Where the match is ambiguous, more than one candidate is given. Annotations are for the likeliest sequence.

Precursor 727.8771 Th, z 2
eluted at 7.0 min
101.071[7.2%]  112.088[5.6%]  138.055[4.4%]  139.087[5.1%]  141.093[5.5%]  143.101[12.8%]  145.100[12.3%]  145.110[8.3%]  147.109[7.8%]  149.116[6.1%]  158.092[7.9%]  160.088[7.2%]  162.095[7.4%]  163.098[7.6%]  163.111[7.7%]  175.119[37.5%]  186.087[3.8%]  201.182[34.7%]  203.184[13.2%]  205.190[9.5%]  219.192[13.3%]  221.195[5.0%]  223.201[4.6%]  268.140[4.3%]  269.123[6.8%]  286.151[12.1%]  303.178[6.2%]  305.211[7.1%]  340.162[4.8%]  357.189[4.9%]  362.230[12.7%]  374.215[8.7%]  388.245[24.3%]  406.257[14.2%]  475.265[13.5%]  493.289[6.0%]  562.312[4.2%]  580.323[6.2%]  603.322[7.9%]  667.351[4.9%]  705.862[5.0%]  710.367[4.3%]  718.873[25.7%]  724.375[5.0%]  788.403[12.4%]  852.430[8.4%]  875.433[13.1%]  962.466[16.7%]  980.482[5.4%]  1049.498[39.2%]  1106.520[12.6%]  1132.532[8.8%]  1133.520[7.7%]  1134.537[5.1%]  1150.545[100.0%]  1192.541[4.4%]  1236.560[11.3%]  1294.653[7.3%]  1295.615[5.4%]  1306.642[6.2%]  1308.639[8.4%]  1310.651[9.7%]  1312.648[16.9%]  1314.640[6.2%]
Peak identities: immonium Q = 101.071 | immonium R-NH3 = 112.088 | y(1)-NH3 = 158.092 | y(1) = 175.119 | y(2)-NH3 = 286.151 | y(2) = 303.178 | tag ion = 305.211 | y(3)-NH3 = 357.189 | y(3) = 374.215 | b(1) = 406.257 | y(4) = 475.265 | b(2) = 493.289 | b(3)-H2O = 562.312 | b(3) = 580.323 | y(5) = 603.322 | b(4) = 667.351 | prec-H2O++ = 718.873 | b(5) = 724.375 | y(7) = 788.403 | b(6) = 852.430 | y(8) = 875.433 | y(9) = 962.466 | b(7) = 980.482 | y(10) = 1049.498
Best match: (+304.21)-TSSSGQQTAQR 0.99
PTMs: an iTRAQ 8-plex tag on the N-terminus
Elemental formula: C50[13C]7H99N20[15N]O23
Monoisotopic mass: 1453.7428 Da
Matched intensity: 38%
Species: Homo sapiens
Precursor neutral mass: 1453.740 Da
Cleavage: one end was not made by the enzyme
Stretches of unproven order: none

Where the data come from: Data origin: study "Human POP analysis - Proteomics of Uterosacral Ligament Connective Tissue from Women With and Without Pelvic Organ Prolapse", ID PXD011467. Sample source (organism): Homo sapiens. Sample conditions: material: uterosacral ligament connective tissue. Enzymatic digestion was performed using trypsin. Tandem mass spectra were obtained on Q Exactive.